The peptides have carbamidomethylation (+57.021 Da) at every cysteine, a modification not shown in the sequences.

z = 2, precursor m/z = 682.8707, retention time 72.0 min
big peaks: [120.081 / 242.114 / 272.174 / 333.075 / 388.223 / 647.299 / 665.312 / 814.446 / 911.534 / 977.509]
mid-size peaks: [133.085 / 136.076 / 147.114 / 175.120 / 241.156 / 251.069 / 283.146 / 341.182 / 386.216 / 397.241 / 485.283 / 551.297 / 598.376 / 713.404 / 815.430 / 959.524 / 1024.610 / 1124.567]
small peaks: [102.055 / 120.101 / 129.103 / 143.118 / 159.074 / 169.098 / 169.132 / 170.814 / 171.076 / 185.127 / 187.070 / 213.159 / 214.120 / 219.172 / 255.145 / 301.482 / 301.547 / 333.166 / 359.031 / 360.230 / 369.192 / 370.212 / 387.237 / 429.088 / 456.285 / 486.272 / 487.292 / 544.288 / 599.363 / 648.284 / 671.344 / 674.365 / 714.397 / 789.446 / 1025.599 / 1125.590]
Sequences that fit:
1. [+27.9949]-VLFYTDLVNPR [0.85]
Mods: formylation on the N-terminus; Molecular formula: C64H97N15O18; Precursor mass error: +9.7 ppm; Intensity explained: 43%; Protein's organism: Homo sapiens; Precursor neutral mass: 1363.727 Da; Order not fixed by the main ion series: V1-L2
Explained peaks: {"120.081": "imm. F", "136.076": "imm. Y", "175.120": "y1", "213.159": "a2", "214.120": "int(VN)", "241.156": "b2", "255.145": "y2-17", "272.174": "y2", "360.230": "a3", "369.192": "y3-17", "370.212": "b3-18", "386.216": "y3", "388.223": "b3", "485.283": "y4", "551.297": "b4", "598.376": "y5", "674.365": "p-17^2", "713.404": "y6", "814.446": "y7", "977.509": "y8", "1124.567": "y9"}

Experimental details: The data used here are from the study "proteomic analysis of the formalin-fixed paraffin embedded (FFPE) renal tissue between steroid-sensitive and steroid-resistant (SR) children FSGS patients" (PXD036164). Organism(s): Homo sapiens. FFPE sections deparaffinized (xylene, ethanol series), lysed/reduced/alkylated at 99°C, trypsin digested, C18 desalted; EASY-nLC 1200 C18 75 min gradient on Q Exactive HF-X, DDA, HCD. Sample conditions: material: kidney biopsy, formalin-fixed paraffin-embedded; clinical group: focal segmental glomerulosclerosis (children). The sample was digested using trypsin. Frag. method: HCD.